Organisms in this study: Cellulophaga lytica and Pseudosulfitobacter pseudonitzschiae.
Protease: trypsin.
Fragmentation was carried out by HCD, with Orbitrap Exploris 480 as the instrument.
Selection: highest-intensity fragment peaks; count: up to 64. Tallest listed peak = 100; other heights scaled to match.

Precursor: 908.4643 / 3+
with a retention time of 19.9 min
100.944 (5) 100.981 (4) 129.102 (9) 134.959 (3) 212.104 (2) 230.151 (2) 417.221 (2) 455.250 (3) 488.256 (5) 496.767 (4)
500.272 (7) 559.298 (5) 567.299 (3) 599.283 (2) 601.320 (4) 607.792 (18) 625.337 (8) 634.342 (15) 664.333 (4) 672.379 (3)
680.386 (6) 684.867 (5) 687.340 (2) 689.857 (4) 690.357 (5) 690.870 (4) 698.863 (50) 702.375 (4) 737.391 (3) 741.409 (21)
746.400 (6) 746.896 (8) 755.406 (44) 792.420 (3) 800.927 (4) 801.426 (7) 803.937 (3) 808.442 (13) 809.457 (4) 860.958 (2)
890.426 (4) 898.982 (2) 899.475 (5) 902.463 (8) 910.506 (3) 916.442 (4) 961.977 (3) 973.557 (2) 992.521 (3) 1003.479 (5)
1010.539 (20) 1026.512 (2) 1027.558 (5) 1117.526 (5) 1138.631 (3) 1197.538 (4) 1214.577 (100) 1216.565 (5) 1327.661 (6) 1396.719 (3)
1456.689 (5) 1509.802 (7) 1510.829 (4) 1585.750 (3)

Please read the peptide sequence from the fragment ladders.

The neutral mass is 2722.371 Da for the 3+ precursor at m/z 908.4643.

From the C-terminus, the y series, with water plus one proton (19.018) as its origin:
y? 417.221: +398.203 = an open gap
y? 488.256: +71.035 = A
y? 559.298: +71.042 = A
y? 672.379: +113.081 = L/I
y? 801.426: +129.047 = E
y? 916.442: +115.016 = D
y? 1003.479: +87.037 = S
y? 1117.526: +114.047 = N
y? 1214.577: +97.051 = P
y? 1327.661: +113.084 = L/I
y? 1585.750: +258.089 = a gap consistent with E + E
Step from the last y ion to MH+: 1137.63 = an open gap

b ladder, starting at 1.007 for a proton, read from the N-terminus:
b? 567.299: +566.292 = an open gap
b? 680.386: +113.087 = L/I
b? 808.442: +128.056 = Q
b? 1010.539: +202.097 = possibly A + M, or C + V, or T + T
b? 1138.631: +128.092 = K
b? 1396.719: +258.088 = a gap consistent with E + E
b? 1509.802: +113.083 = L/I

These singly charged ions give only part of the sequence: (566.292 Da)LQ(202.097 Da)K(258.088 Da)LPNSDELAA(398.203 Da). Leu and Ile weigh the same, so both are written L.

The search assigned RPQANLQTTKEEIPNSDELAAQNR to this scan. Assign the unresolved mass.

RPQAN accounts for the 566.292 gap (calc. 566.292).
TT accounts for the 202.097 gap (calc. 202.095).
EE accounts for the 258.088 gap (calc. 258.085).
QNR accounts for the 398.203 gap (calc. 398.203).
Whole peptide: calculated 2722.363 Da, measured 2722.371.

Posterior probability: 0.99
Annotation: internal PN = 212.104, internal TK = 230.151, y3 = 417.221, b8^2 = 455.250, y4 = 488.256, b9-H2O^2 = 496.767, internal KEEI = 500.272, y5 = 559.298, b5 = 567.299, y11-NH3^2 = 599.283, y11^2 = 607.792, b11-H2O^2 = 625.337, b11^2 = 634.342, y12^2 = 664.333, y6 = 672.379, b6 = 680.386, b12-H2O^2 = 689.857, b12-NH3^2 = 690.357, b12^2 = 698.863, b13-H2O^2 = 746.400, b13-NH3^2 = 746.896, b13^2 = 755.406, y7 = 801.426, b14^2 = 803.937, b7 = 808.442, b15^2 = 860.958, parent-H2O^3 = 902.463, y8 = 916.442, b17^2 = 961.977, b9-H2O = 992.521, y9 = 1003.479, b9 = 1010.539, b18^2 = 1026.512, y10 = 1117.526, b10 = 1138.631, y11 = 1214.577, y12 = 1327.661, b12 = 1396.719, b13 = 1509.802, y14 = 1585.750